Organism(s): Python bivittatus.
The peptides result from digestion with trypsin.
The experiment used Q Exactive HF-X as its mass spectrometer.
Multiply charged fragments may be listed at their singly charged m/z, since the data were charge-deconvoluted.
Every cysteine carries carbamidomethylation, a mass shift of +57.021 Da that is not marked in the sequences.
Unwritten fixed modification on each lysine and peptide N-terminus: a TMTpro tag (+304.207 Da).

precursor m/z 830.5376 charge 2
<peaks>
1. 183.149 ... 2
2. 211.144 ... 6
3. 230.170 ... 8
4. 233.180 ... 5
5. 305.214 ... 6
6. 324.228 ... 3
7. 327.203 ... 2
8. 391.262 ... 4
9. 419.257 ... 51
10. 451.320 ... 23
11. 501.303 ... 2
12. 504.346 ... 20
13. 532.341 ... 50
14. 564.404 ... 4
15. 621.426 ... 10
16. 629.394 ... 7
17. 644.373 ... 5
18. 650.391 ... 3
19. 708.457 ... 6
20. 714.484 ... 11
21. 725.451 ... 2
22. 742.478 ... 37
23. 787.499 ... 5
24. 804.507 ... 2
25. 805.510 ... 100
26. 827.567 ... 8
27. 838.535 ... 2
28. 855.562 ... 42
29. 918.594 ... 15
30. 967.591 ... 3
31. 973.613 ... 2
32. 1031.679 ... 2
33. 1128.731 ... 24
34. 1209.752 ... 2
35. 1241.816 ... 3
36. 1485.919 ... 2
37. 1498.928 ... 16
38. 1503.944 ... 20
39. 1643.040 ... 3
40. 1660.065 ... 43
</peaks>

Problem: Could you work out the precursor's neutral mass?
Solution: The value is 1659.061 Da, the product of (m/z − 1.00728) and 2.

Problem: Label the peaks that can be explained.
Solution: 183.149 is int LP-CO; 211.144 is int LP; 305.214 is cleaved tag; 324.228 is int LPI; 391.262 is a1; 419.257 is b1; 451.320 is y1; 504.346 is a2; 532.341 is b2; 564.404 is y2; 621.426 is y3; 629.394 is b3; 708.457 is y4; 714.484 is a4; 725.451 is b4-NH3; 742.478 is b4; 787.499 is y5-H2O; 805.510 is y5; 827.567 is a5; 838.535 is b5-NH3; 855.562 is b5; 918.594 is y6; 1031.679 is y7; 1128.731 is y8; 1209.752 is b9; 1241.816 is y9; 1660.065 is precursor

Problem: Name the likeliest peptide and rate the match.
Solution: NLPIIPSGIK
Assignment confidence: 99%

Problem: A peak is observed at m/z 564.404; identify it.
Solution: m/z 564.404 = y2; the last 2 residues (IK), charge 1+.

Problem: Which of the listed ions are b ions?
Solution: b1, b2, b3, b4, b5 and b9.

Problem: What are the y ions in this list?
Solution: y1, y2, y3, y4, y5, y6, y7, y8 and y9.